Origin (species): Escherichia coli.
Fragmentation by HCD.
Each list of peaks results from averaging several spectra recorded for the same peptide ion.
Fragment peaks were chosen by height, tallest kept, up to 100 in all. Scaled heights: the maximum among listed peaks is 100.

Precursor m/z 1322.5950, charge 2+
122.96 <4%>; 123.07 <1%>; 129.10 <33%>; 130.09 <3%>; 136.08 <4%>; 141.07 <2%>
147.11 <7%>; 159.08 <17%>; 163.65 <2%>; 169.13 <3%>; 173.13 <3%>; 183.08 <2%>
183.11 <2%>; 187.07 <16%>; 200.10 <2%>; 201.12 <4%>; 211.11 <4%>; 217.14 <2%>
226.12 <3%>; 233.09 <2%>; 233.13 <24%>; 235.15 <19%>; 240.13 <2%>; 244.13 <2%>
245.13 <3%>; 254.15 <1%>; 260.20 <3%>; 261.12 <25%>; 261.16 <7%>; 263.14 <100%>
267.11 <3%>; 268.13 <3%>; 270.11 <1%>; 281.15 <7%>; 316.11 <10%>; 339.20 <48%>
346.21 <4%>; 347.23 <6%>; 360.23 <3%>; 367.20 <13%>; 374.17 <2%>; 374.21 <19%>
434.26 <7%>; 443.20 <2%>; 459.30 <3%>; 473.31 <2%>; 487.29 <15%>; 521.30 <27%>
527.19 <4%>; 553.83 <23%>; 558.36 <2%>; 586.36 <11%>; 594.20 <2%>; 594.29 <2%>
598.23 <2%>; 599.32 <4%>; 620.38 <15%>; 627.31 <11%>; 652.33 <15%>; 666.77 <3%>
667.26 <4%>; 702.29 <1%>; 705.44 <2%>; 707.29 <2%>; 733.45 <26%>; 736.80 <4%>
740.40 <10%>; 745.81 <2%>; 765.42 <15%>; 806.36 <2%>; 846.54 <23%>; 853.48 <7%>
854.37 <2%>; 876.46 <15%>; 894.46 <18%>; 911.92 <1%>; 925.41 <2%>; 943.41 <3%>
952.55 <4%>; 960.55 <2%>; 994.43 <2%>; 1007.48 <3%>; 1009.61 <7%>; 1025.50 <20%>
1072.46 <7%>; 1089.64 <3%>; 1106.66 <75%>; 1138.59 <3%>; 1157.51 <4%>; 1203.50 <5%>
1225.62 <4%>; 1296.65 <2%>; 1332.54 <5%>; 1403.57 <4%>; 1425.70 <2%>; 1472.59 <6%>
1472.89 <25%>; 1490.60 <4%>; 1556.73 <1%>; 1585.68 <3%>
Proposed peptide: DAEYDLVHEMEASLM[Oxidation]ELMSSSLK 0.75; or DAEYDLVHEM[Oxidation]EASLMELMSSSLK 0.25
The doubt is over which residue is modified.
Source protein: Polyphosphate kinase (ppk, P0A7B1); Position in protein: 230-252; Species: Escherichia coli
Ions assigned for the leading candidate: 129.10 = y1-H2O; 130.09 = y1-NH3; 136.08 = Imm-Y; 147.11 = y1; 159.08 = a2; 187.07 = b2; 260.20 = y2; 316.11 = b3; 347.23 = y3; 374.17 = internal ELM; 434.26 = y4; 527.19 = internal HEME; 594.20 = b5; 652.33 = y6; 666.77 = b11++; 702.29 = b12++; 707.29 = b6; 736.80 = b13-H2O++; 745.81 = b13++; 765.42 = y7; 806.36 = b7; 894.46 = y8; 925.41 = b8-H2O; 943.41 = b8; 1072.46 = b9; 1203.50 = b10; 1332.54 = b11; 1403.57 = b12; 1472.59 = b13-H2O; 1490.60 = b13; 1585.68 = b14-H2O